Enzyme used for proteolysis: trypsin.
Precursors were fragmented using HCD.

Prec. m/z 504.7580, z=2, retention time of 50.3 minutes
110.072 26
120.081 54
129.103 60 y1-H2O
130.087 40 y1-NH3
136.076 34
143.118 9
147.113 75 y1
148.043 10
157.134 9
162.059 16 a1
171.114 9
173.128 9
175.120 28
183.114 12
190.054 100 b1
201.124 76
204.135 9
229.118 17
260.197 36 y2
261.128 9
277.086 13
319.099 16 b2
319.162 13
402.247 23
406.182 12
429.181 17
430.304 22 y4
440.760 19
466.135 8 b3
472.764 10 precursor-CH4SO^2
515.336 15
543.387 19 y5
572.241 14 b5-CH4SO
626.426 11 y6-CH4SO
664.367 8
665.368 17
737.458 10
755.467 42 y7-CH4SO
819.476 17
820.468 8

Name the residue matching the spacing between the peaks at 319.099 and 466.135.
A gap of 147.036 fits methionine (M) with oxidation, residue mass 147.035.

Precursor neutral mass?
1007.501 Da, the result of (m/z minus 1.00728) times 2.

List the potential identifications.
[Acetyl]-M[Oxidation]EM[Oxidation]LGLLK (99%)